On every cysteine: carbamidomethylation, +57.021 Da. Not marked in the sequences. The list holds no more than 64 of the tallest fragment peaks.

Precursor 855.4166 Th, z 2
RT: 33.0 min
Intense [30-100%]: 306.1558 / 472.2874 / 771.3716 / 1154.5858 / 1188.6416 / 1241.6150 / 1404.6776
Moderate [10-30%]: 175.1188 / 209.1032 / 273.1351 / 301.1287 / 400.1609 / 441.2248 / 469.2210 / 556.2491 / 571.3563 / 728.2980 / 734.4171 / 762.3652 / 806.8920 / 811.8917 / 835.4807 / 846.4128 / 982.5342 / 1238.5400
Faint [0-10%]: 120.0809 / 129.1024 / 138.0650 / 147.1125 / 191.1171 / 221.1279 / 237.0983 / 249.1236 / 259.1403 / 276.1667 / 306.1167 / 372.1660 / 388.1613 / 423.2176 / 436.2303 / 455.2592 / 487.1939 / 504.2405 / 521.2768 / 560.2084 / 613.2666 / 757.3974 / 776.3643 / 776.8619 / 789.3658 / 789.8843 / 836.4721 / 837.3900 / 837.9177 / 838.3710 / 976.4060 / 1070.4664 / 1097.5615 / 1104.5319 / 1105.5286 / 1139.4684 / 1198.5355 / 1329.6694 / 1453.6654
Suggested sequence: PAHYSGDFTYVPVTR, 99%
Formula: C79H112N20O23
Mass error: -1.3 ppm
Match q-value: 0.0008
Protein match: Peptidase A1 domain-containing protein (PSYICH_LOCUS2317, A0A9P0CCU8)
Observed mass: 1708.819 Da
Order not fixed by the main ion series: F8-T9, P12-V13
Fragment assignments:
ion	m/z
y1+	175.1188
y2+	276.1667
y4+	472.2874
y5+	571.3563
y6+	734.4171
y8+	982.5342
y9+	1097.5615
y10+	1154.5858
y11+	1241.6150
y12+	1404.6776
y13++	771.3716
y14++	806.8920
b3+	306.1558
b4+	469.2210
b5+	556.2491
b6+	613.2666
b7+	728.2980
b9+	976.4060
b10+	1139.4684
b11+	1238.5400
y2-NH3+	259.1403
y4-NH3+	455.2592
y13-H2O++	762.3652
a4+	441.2248
prec-H2O++	846.4128
int(AH)	209.1032
int(FT-CO)	221.1279
int(FT)	249.1236
int(HY-CO)	273.1351
int(HY)	301.1287
int(AHY)	372.1660
int(HYS)	388.1613
imm. F	120.0809

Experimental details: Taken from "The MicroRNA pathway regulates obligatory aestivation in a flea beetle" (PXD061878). Origin (species): Psylliodes chrysocephalus. Recorded for this sample: material: whole body, adult females (pool of 4). The proteins had been digested by trypsin. Tandem mass spectra were obtained on Q Exactive by means of HCD fragmentation.